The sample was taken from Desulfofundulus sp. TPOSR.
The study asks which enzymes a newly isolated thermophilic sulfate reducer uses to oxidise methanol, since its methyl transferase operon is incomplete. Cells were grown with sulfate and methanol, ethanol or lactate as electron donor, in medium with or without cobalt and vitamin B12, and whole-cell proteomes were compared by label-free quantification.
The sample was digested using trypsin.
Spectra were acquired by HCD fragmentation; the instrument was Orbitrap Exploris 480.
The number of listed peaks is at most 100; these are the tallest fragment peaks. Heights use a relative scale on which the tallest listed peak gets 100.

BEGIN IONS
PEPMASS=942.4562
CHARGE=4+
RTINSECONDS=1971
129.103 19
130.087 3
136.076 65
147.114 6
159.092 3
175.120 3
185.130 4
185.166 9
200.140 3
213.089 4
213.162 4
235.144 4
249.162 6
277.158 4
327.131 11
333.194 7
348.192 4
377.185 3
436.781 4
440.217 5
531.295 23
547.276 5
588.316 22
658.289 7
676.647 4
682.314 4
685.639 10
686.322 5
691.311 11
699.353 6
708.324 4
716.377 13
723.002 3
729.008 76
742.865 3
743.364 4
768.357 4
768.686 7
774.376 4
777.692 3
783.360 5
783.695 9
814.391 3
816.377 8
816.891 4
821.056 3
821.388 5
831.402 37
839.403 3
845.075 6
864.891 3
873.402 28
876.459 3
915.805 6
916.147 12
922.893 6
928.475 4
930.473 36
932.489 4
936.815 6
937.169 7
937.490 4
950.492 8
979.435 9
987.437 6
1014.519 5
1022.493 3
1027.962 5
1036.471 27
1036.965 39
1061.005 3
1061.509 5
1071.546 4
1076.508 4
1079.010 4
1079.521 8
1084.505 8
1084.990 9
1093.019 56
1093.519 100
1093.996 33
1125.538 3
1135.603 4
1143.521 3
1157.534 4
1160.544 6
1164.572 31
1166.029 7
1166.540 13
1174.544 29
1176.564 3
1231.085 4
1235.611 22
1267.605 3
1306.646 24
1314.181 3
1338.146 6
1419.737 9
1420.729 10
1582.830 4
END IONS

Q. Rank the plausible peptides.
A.
#1 VIKSAAANAEHNYDM[+15.9949]NPDNLYIAAAYVDQGPTWK (99%)

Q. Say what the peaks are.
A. 129.103 is y(1)-18 | 130.087 is y(1)-17 | 136.076 is imm Y | 147.114 is y(1) | 159.092 is imm W | 185.130 is internal-IA | 185.166 is a(2) | 213.089 is internal-PD | 213.162 is b(2) | 249.162 is internal-LY-28 | 277.158 is internal-LY | 327.131 is internal-NPD | 333.194 is y(2) | 348.192 is internal-YIA | 377.185 is internal-AAAY | 440.217 is internal-PDNL | 531.295 is y(4) | 547.276 is y(9)(2+) | 588.316 is y(5) | 691.311 is b(19)(3+) | 699.353 is y(6)-17 | 716.377 is y(6) | 729.008 is b(20)(3+) | 742.865 is b(14)(2+) | 743.364 is b(14)(2+)+i | 783.360 is b(21)(3+) | 783.695 is b(21)(3+)+i | 816.377 is b(15)(2+) | 821.056 is b(22)(3+) | 821.388 is b(22)(3+)+i | 831.402 is y(7) | 864.891 is b(16)-17(2+) | 873.402 is b(16)(2+) | 930.473 is y(8) | 979.435 is b(18)(2+) | 1027.962 is b(19)-17(2+) | 1036.471 is b(19)(2+) | 1036.965 is b(19)(2+)+i | 1076.508 is y(9)-17 | 1079.521 is b(30)(3+) | 1084.505 is b(20)-17(2+) | 1093.019 is b(20)(2+) | 1093.519 is b(20)(2+)+i | 1164.572 is y(10) | 1166.029 is b(21)-17(2+) | 1166.540 is b(21)-17(2+)+i | 1174.544 is b(21)(2+) | 1231.085 is b(22)(2+) | 1235.611 is y(11) | 1306.646 is y(12) | 1419.737 is y(13) | 1420.729 is y(13)+i

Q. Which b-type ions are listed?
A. b2, b14, b15, b16, b18, b19, b20, b21, b22 and b30.

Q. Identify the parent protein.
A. Large ribosomal subunit protein uL22 (rplV, A0A1M6G8B6, Desulfofundulus thermosubterraneus), residues 50 to 83.

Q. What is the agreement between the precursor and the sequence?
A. The computed m/z is 942.4506; the error is therefore +5.9 ppm.